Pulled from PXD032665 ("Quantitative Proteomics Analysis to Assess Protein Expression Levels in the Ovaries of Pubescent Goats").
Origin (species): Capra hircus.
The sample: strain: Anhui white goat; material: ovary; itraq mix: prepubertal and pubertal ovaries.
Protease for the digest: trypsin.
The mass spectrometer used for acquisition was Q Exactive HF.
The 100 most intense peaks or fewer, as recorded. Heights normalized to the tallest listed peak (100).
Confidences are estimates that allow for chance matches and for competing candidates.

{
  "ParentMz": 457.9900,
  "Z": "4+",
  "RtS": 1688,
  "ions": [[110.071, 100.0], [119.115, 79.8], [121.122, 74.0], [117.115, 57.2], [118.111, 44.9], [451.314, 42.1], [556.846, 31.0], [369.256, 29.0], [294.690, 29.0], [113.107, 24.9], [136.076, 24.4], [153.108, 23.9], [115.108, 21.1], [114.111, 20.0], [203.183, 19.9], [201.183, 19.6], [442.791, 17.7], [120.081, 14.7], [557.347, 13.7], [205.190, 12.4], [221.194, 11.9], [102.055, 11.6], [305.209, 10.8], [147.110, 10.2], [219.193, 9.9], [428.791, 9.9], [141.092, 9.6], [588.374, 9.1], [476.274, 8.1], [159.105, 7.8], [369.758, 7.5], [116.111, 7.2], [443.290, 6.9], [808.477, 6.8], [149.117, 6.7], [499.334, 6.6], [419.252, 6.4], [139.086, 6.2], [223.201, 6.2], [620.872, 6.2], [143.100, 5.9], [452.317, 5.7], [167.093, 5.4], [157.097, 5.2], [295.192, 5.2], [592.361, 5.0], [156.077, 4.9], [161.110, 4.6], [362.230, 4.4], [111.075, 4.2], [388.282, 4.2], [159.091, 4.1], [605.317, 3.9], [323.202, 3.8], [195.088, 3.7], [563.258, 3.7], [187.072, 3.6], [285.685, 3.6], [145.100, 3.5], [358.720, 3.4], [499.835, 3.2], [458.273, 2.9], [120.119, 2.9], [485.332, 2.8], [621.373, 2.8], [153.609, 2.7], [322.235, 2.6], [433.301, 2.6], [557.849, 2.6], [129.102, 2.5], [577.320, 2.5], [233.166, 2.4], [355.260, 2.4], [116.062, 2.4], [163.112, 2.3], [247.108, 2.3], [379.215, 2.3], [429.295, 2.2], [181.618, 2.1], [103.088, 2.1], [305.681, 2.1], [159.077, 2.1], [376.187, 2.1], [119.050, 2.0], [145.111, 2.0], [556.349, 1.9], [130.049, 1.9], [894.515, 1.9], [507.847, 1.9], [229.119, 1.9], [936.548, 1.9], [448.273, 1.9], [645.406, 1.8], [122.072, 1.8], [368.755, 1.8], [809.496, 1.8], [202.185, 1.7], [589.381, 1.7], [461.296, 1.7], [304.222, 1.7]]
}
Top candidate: [+304.2054]-GGGEYGETWHK[+304.2054] (confidence 99%)
Modifications: an iTRAQ 8-plex tag on the N-terminus and an iTRAQ 8-plex tag on K11
Molecular formula: C68[13C]14H121N21[15N]2O24
Calculated monoisotopic mass: 1827.9365 Da
Intensity explained: 59%
Observed mass: 1827.931 Da
Annotated peaks:
ion	m/z
immonium H	110.071
reporter ion	119.115
reporter ion	121.122
reporter ion	117.115
reporter ion	118.111
y1	451.314
y2++	294.690
reporter ion	113.107
immonium Y	136.076
reporter ion	115.108
reporter ion	114.111
immonium E	102.055
whole tag	305.209
y2	588.374
b3	476.274
reporter ion	116.111
b2	419.252
y1 isotope	452.317
y2++ isotope	295.192
b1	362.230
immonium H isotope	111.075
immonium W	159.091
b4	605.317
reporter ion	120.119
y1-H2O	433.301
a4	577.320
y3-NH3++	379.215
a3	448.273
y2 isotope	589.381